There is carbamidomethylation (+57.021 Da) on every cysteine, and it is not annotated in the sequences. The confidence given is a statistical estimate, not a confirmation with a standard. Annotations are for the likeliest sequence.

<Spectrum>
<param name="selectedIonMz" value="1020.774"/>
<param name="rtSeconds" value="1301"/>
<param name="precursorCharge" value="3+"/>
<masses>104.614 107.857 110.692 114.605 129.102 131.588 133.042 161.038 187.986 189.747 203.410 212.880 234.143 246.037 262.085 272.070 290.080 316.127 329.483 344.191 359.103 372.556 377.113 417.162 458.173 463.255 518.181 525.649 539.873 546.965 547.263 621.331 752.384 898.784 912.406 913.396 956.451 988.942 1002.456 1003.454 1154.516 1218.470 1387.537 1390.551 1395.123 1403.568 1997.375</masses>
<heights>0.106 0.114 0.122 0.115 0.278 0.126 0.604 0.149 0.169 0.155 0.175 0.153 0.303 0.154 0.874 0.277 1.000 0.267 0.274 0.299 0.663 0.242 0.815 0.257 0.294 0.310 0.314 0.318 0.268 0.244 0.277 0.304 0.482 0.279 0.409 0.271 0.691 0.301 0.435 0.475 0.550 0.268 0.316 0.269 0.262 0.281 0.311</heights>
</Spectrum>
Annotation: 234.14 -> y2 | 463.26 -> y4 | 752.38 -> y7 | 912.41 -> y8 | 1154.52 -> y10 | 290.08 -> b2 | 377.11 -> b3 | 129.10 -> y1-H2O | 344.19 -> y3-H2O | 547.26 -> y5-NH3 | 272.07 -> b2-H2O | 359.10 -> b3-H2O | 458.17 -> b4-H2O | 133.04 -> a1 | 262.09 -> a2
Assignment: CESVDECKVHTGGYNGLNQCSTTTQSK
Estimated probability: 0.90
Lower-ranked matches: none
Mods: only the fixed ones
Observed mass: 3059.300 Da
Stretches of unproven order: C1-E2, V4-L17, N18-Q19, S21-T23, T24-Q25, S26-K27

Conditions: Sample conditions: run type: standard. The experiment used HCD for fragmentation. No biological sample was used; the peptides were synthesised.